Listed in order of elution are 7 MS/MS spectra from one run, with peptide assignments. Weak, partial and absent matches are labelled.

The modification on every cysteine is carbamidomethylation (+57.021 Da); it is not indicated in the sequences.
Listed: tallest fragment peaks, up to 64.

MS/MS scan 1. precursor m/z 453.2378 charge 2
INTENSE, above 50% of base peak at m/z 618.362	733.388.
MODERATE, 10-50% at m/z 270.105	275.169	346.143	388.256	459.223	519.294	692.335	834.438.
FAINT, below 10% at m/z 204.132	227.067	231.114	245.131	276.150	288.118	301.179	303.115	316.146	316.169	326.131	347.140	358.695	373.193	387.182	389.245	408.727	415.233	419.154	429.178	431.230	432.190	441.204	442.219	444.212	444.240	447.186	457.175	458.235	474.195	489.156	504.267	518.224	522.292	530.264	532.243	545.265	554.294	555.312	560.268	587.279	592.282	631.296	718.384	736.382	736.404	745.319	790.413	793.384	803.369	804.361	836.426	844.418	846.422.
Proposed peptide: ATDVMIAGK
P(correct): 99%
Ions assigned:
204.132 y2
231.114 internal VM
245.131 internal MI
270.105 b3-H2O
275.169 y3
288.118 b3
316.146 internal TDV
316.169 internal MIA
346.143 internal DVM
387.182 b4
388.256 y4
415.233 internal VMIA
444.240 precursor-H2O++
447.186 internal TDVM
459.223 internal DVMI
518.224 b5
519.294 y5
618.362 y6
733.388 y7
834.438 y8

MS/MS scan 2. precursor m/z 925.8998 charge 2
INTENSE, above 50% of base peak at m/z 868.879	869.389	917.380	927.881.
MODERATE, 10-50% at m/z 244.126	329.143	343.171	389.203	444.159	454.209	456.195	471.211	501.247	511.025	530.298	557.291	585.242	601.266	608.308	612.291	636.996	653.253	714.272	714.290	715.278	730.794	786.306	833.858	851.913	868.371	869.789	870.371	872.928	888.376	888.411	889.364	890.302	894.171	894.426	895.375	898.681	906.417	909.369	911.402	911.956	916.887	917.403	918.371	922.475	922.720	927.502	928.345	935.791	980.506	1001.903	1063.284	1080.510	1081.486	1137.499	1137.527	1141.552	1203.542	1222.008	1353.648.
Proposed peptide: NPGGQMEGPWCFTQNK
P(correct): 90%
Ions assigned:
244.126 y2-NH3
454.209 b5
471.211 internal PGGQM
585.242 b6
714.290 b7
868.371 b9
868.879 y15++
916.887 precursor-H2O++
917.380 precursor-NH3++
1080.510 y8
1137.527 y9

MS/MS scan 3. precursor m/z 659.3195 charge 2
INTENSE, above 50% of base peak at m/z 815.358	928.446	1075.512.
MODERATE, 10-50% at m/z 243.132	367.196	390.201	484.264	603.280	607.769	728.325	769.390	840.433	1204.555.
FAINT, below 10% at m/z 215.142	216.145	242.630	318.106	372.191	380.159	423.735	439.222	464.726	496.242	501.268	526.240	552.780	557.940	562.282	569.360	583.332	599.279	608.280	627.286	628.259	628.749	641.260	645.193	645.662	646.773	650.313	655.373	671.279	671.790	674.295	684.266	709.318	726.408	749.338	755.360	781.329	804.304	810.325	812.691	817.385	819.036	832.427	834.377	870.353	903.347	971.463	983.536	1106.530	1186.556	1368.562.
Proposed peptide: IEFISTMEGYK
P(correct): 99%
Ions assigned:
215.142 a2
243.132 b2
367.196 y3
372.191 b3-H2O
390.201 b3
464.726 y8++
496.242 y4
627.286 y5
650.313 precursor-H2O++
728.325 y6
815.358 y7
928.446 y8
1075.512 y9
1186.556 y10-H2O
1204.555 y10

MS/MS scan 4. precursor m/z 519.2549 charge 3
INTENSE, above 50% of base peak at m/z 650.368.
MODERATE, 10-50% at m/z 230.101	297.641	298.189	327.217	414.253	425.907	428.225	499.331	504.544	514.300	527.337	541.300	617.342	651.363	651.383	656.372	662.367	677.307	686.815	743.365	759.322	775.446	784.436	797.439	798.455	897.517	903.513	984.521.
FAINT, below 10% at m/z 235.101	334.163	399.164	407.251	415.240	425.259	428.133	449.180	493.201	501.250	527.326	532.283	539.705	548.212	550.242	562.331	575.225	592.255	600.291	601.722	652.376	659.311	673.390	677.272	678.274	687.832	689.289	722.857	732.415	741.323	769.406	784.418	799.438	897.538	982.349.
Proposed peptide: ALGDSEWFPQLHR
P(correct): 90%
Ions assigned:
407.251 y3-H2O
425.259 y3
600.291 y9++
650.368 y5
677.307 y11-H2O++
741.323 b7-H2O
759.322 b7
797.439 y6

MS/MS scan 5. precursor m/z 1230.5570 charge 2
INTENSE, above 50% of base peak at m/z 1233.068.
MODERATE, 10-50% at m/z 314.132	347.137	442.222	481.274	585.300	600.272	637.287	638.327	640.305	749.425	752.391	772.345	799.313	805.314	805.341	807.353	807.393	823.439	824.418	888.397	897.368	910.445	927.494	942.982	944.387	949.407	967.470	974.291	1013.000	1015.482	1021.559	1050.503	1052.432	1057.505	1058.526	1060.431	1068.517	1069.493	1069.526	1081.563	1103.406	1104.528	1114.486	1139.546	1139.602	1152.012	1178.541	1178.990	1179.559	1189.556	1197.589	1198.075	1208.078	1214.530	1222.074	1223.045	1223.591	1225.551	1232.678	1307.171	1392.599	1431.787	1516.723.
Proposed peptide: VSCLGVTDDGM[Oxidation]AVATGSWDSFLR
P(correct): 60%
Also possible: anything else (confidence 40%)
Ions assigned:
347.137 b3
910.445 y7
967.470 y8
1050.503 y9-H2O
1057.505 y20++
1068.517 y9
1069.526 y9 isotope
1139.546 y10
1392.599 b14

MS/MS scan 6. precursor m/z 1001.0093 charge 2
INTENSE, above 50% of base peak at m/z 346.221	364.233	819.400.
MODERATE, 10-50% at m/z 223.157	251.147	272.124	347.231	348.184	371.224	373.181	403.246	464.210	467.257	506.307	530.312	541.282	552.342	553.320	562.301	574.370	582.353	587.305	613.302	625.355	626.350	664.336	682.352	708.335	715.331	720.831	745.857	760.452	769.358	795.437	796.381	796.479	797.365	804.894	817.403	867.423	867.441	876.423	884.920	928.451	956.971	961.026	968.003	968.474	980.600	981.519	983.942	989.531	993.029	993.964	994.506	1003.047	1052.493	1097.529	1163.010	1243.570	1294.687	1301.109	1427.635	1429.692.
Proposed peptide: HLLPLWNDGCIMGFISK
P(correct): 99%
Ions assigned:
223.157 a2
251.147 b2
346.221 b3-H2O
347.231 y3
364.233 b3
574.370 b5
664.336 y6-H2O
682.352 y6
745.857 b13-NH3++
760.452 b6
795.437 y7
819.400 y14++
867.423 y15-NH3++
989.531 b8
1427.635 y12

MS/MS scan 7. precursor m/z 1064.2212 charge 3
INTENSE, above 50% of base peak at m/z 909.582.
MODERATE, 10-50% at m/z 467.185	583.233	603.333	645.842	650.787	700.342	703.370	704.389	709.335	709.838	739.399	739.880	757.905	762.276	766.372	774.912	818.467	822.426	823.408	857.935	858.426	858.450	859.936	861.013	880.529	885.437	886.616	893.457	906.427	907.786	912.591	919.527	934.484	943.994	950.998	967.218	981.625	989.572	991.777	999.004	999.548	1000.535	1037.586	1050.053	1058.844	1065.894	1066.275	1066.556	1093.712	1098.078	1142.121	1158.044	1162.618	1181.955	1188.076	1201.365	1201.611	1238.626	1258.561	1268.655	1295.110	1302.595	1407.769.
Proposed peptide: EQGVLTGMNETSAVIIAAPQNFTPSVIFQK
P(correct): 60%
Also possible: anything else (confidence 40%)
Ions assigned:
645.842 y11-H2O++
703.370 y12++
704.389 y6-NH3
818.467 y7
919.527 y8
1162.618 y10-H2O

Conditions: This one is from Homo sapiens. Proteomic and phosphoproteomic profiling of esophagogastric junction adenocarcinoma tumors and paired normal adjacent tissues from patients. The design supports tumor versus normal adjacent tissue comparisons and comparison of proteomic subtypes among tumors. Sample conditions: material: esophagogastric junction tissue. Proteins were subjected to digestion with trypsin. Mass spectrometer: autoflex.